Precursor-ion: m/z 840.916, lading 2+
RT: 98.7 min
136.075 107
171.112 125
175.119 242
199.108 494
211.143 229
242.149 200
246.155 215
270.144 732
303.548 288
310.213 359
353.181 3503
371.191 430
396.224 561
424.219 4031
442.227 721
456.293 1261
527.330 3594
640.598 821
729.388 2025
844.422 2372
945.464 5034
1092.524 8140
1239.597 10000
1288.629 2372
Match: (+27.99)-GLATAFFTDSDAPLAR
Reliability: 0.85
Competing matches: something unlisted (confidence 0.15)
Mods: formylation on the N-terminus | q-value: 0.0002 | Protein match: RNA helicase (CHLRE_10g427700v5, A0A2K3D9L7) | Protein positions: 512-527 | Species: Chlamydomonas reinhardtii | Order not shown by the fragments: G1-L2, S10-D11, P13-L14
Peak labels:
136.075 107 ?
171.112 125 a2
175.119 242 y1
199.108 494 b2
211.143 229 int. PL
242.149 200 a3
246.155 215 y2
270.144 732 b3
303.548 288 ?
310.213 359 ?
353.181 3503 b4-H2O
371.191 430 b4
396.224 561 ?
424.219 4031 b5-H2O
442.227 721 b5
456.293 1261 y4
527.330 3594 y5
640.598 821 ?
729.388 2025 y7
844.422 2372 y8
945.464 5034 y9
1092.524 8140 y10
1239.597 10000 y11
1288.629 2372 ?

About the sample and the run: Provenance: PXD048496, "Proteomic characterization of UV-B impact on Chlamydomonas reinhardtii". Source organism: Chlamydomonas reinhardtii. Conditions of this sample: material: cells, membrane-enriched pellet; treatment: UV-B; time: 16 h; medium: High Salt Medium. Cleavage enzyme: trypsin. Data acquired on Q Exactive HF.